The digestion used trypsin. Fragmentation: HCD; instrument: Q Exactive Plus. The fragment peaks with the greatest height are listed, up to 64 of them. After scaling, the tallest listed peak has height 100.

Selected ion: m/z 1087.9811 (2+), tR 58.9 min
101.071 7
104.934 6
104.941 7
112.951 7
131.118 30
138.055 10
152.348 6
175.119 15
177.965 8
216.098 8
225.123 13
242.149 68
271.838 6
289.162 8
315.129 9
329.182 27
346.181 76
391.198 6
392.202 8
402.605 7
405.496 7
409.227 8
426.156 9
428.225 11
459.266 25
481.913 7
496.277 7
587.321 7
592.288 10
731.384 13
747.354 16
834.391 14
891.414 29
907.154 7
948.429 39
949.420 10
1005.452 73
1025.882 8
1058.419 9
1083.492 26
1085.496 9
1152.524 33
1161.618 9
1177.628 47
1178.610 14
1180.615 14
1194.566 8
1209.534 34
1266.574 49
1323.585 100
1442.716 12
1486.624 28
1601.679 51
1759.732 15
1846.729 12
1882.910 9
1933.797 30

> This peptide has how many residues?
It has 23 residues.

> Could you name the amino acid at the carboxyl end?
Arginine [R].

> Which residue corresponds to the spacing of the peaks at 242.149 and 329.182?
The observed gap, 87.033, agrees with the residue mass of serine (S), 87.032.

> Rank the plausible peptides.
LQSSSAS[+27.9949]YGGGFGGGSC[+57.0215]QLGGGR
Reliability: probable

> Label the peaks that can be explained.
{"y15+": 1323.585, "y4+": 346.181, "y11+": 1005.452, "b2+": 242.149, "y17+": 1601.679, "y14+": 1266.574, "y10+": 948.429, "y13+": 1209.534, "y12+": 1152.524, "y21+": 1933.797, "y9+": 891.414, "y16+": 1486.624, "b3+": 329.182, "y5+": 459.266, "y7+": 747.354, "y1+": 175.119, "y19+": 1759.732, "y8+": 834.391, "b2-NH3+": 225.123, "y3+": 289.162, "int. QS": 216.098, "y6+": 587.321, "immonium Q": 101.071}

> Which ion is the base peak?
For m/z 1323.585, the assignment is y15+: the last 15 residues (GGGFGGGSCQLGGGR), charge 1+.

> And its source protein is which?
Keratin, type I cytoskeletal 13 (KRT13, P13646), residues 5 to 27.

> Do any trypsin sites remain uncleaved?
Count: 0.

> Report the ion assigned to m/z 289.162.
The ion y3+ accounts for m/z 289.162: the last 3 residues (GGR), charge 1+.